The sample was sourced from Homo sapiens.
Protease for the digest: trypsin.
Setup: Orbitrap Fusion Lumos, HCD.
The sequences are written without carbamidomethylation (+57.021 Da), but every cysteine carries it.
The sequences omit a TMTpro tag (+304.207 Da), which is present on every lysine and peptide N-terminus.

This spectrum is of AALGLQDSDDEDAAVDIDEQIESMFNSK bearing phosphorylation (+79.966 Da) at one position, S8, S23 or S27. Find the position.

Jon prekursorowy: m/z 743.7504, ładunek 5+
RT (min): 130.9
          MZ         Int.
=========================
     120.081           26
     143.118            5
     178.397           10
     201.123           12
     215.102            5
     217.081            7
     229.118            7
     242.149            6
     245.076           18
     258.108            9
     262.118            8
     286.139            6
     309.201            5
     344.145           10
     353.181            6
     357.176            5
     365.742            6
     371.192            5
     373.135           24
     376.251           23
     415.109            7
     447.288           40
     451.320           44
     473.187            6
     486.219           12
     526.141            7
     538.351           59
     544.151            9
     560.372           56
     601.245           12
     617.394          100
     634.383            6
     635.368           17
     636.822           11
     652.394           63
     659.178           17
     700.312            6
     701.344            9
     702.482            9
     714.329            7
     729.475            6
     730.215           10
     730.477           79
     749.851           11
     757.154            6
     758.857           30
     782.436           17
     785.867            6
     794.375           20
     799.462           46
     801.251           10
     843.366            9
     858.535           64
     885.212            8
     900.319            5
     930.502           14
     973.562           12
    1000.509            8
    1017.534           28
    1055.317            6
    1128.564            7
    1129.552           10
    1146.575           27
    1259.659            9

Ion evidence (y6 at 1017.534, y7 at 1146.575 and y8 at 1259.659) fits S8, not S23. Ion(s) y2 at 538.351, y3 at 652.394 and y4 at 799.462: match for S8, no match for S27. The modification is placed on S8, which gives AALGLQDS[Phospho]DDEDAAVDIDEQIESMFNSK.

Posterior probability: 99%
Fragment matches:
ion	m/z
y1	451.320
y2	538.351
y3	652.394
y4	799.462
y5	930.502
y6	1017.534
y7	1146.575
y8	1259.659
b1	376.251
b2	447.288
b3	560.372
b4	617.394
b5	730.477
b6	858.535
b7	973.562
y3-H2O	634.383
y3-NH3	635.368
y4-NH3	782.436
y6-NH3	1000.509
y7-H2O	1128.564
y7-NH3	1129.552
a5	702.482
internal DI-CO	201.123
internal VD	215.102
internal ES	217.081
internal DI	229.118
internal LQ	242.149
internal DE	245.076
internal EQ	258.108
internal FN	262.118
internal AVD	286.139
internal DID	344.145
internal EQI-H2O	353.181
internal LQD	357.176
internal EQI	371.192
internal DEQ	373.135
internal DIDE	473.187
internal IDEQ	486.219
Imm-F	120.081